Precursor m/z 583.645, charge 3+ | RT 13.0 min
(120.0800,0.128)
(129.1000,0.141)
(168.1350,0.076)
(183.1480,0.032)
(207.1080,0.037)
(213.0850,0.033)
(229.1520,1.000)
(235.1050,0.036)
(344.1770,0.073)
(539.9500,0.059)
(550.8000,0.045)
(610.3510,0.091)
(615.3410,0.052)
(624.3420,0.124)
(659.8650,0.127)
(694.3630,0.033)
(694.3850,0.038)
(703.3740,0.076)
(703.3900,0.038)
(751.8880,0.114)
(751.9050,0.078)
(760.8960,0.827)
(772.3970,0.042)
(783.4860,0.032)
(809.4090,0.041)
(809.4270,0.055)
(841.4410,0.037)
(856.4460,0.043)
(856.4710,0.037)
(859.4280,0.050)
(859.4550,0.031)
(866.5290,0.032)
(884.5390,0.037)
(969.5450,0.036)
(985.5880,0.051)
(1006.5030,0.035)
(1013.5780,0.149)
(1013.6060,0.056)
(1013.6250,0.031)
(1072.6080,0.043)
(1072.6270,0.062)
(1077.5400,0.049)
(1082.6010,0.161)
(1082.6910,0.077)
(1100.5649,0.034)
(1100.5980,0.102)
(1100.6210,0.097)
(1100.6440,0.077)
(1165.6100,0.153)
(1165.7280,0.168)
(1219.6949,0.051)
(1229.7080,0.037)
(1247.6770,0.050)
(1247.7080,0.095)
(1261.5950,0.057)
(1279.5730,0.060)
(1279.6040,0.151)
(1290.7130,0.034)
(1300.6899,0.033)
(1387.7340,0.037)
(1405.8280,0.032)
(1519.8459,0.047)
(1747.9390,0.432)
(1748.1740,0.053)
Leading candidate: IKNVRTATESFASDPI, 99%
Modified residues: none
Monoisotopic mass: 1747.9105 Da
Bonds covered: 9 of 15
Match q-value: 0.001
Protein match: Pyruvate kinase PKM (PKM, P14618)
Residues the ladder does not order: I1-A7
Identified fragments:
(120.0800,0.128) F immonium
(129.1000,0.141) ?
(168.1350,0.076) ?
(183.1480,0.032) ?
(207.1080,0.037) ?
(213.0850,0.033) internal-DP
(229.1520,1.000) y2
(235.1050,0.036) internal-SF
(344.1770,0.073) y3
(539.9500,0.059) ?
(550.8000,0.045) b10++
(610.3510,0.091) ?
(615.3410,0.052) b11-H2O++
(624.3420,0.124) b11++
(659.8650,0.127) b12++
(694.3630,0.033) b13-H2O++
(694.3850,0.038) ?
(703.3740,0.076) b13++
(703.3900,0.038) ?
(751.8880,0.114) b14-H2O++
(751.9050,0.078) ?
(760.8960,0.827) b14++
(772.3970,0.042) ?
(783.4860,0.032) b7
(809.4090,0.041) b15++
(809.4270,0.055) ?
(841.4410,0.037) ?
(856.4460,0.043) ?
(856.4710,0.037) ?
(859.4280,0.050) ?
(859.4550,0.031) ?
(866.5290,0.032) b8-H2O
(884.5390,0.037) b8
(969.5450,0.036) ?
(985.5880,0.051) a9
(1006.5030,0.035) ?
(1013.5780,0.149) b9
(1013.6060,0.056) ?
(1013.6250,0.031) ?
(1072.6080,0.043) a10
(1072.6270,0.062) ?
(1077.5400,0.049) ?
(1082.6010,0.161) b10-H2O
(1082.6910,0.077) ?
(1100.5649,0.034) ?
(1100.5980,0.102) b10
(1100.6210,0.097) ?
(1100.6440,0.077) ?
(1165.6100,0.153) ?
(1165.7280,0.168) ?
(1219.6949,0.051) a11
(1229.7080,0.037) b11-H2O
(1247.6770,0.050) b11
(1247.7080,0.095) ?
(1261.5950,0.057) ?
(1279.5730,0.060) ?
(1279.6040,0.151) ?
(1290.7130,0.034) ?
(1300.6899,0.033) b12-H2O
(1387.7340,0.037) b13-H2O
(1405.8280,0.032) ?
(1519.8459,0.047) ?
(1747.9390,0.432) ?
(1748.1740,0.053) ?

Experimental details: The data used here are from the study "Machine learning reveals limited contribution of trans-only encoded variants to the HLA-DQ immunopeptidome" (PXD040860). The sample under study is from Homo sapiens. Sample details: run type: fraction series; strain: IHW09060; material: HLA-homozygous B lymphoblastoid cells; medium: RPMI with 15% fetal bovine serum and sodium pyruvate; extract: HLA-DQ-bound peptides (SPVL3 antibody affinity eluate); fraction: RP-HPLC fraction 20. Protease treatment was omitted before the peptides were measured. Analysis was carried out on TripleTOF 5600.